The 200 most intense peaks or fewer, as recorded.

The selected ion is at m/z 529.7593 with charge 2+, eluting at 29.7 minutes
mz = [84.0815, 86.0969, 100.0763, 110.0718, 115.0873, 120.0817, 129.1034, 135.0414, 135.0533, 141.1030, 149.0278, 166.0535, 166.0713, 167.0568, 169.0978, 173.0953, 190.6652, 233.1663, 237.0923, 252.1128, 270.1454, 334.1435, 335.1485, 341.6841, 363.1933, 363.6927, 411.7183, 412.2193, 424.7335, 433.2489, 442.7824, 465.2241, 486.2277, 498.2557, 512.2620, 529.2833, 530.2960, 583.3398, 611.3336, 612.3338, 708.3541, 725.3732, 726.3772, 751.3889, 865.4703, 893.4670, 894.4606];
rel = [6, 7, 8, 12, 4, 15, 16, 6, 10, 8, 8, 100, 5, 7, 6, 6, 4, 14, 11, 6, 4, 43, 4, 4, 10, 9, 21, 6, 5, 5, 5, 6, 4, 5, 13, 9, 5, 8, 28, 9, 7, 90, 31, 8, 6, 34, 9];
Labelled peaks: y1 +M(+15.99) = 166.0535, y2 +A = 237.0923, y3 +P = 334.1435, b4 = 512.2620, b5 +V = 611.3336, b6 +N = 725.3732, b6^2+ = 363.1933, b7^2+ +P = 411.7183, b8 +A = 893.4670, y3-CH4SO = 270.1454, b6-NH3 = 708.3541, a2 = 233.1663, a5 = 583.3398, a8 = 865.4703, int(PA-CO) = 141.1030, int(PA) = 169.0978, int(NHVN) = 465.2241, immonium L/I = 86.0969, immonium H = 110.0718, immonium F = 120.0817, y1 isotope = 167.0568, y3 isotope = 335.1485, b6^2+ isotope = 363.6927, b7^2+ isotope = 412.2193, b5 isotope = 612.3338, b6 isotope = 726.3772
Best hit: FINHVNPAM(+15.99)
Reliability: 0.99
Modified residues: oxidation on M9 | Chemical formula: C47H71N13O13S | Calculated monoisotopic mass: 1057.5015 Da | Error: +2.4 ppm | Bond coverage: 5 of 8 | From protein: Engulfment and cell motility protein 1 (ELMO1, Q92556) | Location: 361-369 | Species: Homo sapiens | Neutral mass: 1057.504 Da | Residues the ladder does not order: F1-H4

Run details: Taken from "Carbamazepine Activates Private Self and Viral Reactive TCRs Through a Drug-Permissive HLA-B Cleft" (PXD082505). Species: Homo sapiens. Experimental condition: strain: 721.221 B-lymphoblastoid cell line (monoallelic HLA); material: cells; genotype: HLA-B*15:02; treatment: no drug; extract: HLA class I-bound peptides (W6/32 immunoprecipitation, acid elution). No enzymatic digestion preceded the measurement of these peptides. Spectra from Orbitrap Fusion, fragmentation method HCD.